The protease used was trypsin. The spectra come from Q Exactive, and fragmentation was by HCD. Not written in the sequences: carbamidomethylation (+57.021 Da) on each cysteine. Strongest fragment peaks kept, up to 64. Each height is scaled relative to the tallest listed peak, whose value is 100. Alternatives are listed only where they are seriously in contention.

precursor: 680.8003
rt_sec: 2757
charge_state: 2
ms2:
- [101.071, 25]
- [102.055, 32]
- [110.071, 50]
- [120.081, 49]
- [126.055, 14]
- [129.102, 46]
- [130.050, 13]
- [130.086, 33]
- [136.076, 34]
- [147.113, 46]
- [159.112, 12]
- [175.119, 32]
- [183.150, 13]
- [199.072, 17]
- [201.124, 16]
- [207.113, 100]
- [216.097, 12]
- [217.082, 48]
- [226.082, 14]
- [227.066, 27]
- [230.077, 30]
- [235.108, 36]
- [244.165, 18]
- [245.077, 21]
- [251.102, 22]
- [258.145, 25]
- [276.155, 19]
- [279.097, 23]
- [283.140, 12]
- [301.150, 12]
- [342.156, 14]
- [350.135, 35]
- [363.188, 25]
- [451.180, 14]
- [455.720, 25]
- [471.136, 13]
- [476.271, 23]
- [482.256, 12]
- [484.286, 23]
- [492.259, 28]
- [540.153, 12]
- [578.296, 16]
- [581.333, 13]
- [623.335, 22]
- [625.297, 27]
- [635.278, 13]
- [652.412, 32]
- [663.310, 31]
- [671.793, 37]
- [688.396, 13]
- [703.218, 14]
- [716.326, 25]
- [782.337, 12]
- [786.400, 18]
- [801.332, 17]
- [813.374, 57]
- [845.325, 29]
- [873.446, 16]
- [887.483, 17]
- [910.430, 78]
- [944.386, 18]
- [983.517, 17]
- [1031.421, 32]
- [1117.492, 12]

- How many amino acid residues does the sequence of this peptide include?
  Number of residues: 11.

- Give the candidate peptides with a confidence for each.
  QDEDSYFLSEK (99%)

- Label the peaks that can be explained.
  {"147.11": "y1", "276.16": "y2", "363.19": "y3", "476.27": "y4", "623.34": "y5", "786.40": "y6", "873.45": "y7", "1117.49": "y9", "129.10": "y1-H2O", "130.09": "y1-NH3", "258.15": "y2-H2O", "226.08": "b2-H2O", "227.07": "b2-NH3", "471.14": "b4-NH3", "101.07": "a1", "216.10": "a2", "671.79": "prec-H2O++", "102.06": "imm. E", "120.08": "imm. F", "136.08": "imm. Y"}

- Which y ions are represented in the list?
  y1, y2, y3, y4, y5, y6, y7 and y9.

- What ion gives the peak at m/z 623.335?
  m/z 623.335 is due to y5, that is, the last 5 residues (FLSEK), charge 1+.